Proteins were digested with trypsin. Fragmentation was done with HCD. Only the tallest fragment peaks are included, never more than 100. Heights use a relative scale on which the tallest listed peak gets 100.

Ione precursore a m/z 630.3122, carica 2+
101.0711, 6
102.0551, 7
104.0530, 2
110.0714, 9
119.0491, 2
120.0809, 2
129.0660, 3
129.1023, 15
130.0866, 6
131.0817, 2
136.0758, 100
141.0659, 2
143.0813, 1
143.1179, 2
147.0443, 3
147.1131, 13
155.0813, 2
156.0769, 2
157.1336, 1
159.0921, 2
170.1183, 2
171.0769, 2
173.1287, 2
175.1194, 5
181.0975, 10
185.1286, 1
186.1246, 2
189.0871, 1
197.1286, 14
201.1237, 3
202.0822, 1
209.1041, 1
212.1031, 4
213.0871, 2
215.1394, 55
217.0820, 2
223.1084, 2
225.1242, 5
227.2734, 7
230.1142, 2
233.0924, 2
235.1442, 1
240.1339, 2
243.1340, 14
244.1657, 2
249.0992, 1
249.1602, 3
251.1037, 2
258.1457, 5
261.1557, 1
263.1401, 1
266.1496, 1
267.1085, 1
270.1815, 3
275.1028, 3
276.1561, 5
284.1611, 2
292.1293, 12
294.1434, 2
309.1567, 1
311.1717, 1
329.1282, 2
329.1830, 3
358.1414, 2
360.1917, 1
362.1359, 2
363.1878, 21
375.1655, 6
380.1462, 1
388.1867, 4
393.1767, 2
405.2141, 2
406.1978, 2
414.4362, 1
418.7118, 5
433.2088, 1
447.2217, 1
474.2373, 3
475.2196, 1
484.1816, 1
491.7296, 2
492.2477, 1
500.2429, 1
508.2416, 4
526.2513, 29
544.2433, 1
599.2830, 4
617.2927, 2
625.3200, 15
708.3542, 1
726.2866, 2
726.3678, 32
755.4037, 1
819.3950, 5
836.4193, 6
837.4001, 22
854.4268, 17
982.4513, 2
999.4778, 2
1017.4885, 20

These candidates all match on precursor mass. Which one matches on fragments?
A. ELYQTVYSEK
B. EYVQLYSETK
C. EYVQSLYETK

A, that is, ELYQTVYSEK.

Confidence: confident, 99%
Identified fragments:
101.0711  Imm-Q
102.0551  a1
129.1023  y1-H2O
130.0866  y1-NH3
136.0758  Imm-Y
147.1131  y1
173.1287  int(TV-CO)
189.0871  int(SE-CO)
201.1237  int(TV)
212.1031  int(QT-H2O)
215.1394  a2
217.0820  int(SE)
223.1084  int(YS-CO)
225.1242  b2-H2O
230.1142  int(QT)
233.0924  int(YS-H2O)
235.1442  int(VY-CO)
243.1340  b2
251.1037  int(YS)
258.1457  y2-H2O
263.1401  int(VY)
276.1561  y2
292.1293  int(YQ)
311.1717  int(QTV-H2O)
329.1830  int(QTV)
362.1359  int(YSE-H2O)
363.1878  y3
375.1655  int(YQT-H2O)
380.1462  int(YSE)
388.1867  b3-H2O
393.1767  int(YQT)
405.2141  int(LYQ)
406.1978  b3
418.7118  y7-H2O^2+
492.2477  int(YQTV)
500.2429  y8-H2O^2+
508.2416  y4-H2O
526.2513  y4
617.2927  b5-H2O
625.3200  y5
708.3542  y6-H2O
726.3678  y6
836.4193  y7-H2O
837.4001  y7-NH3
854.4268  y7
999.4778  y8-H2O
1017.4885  y8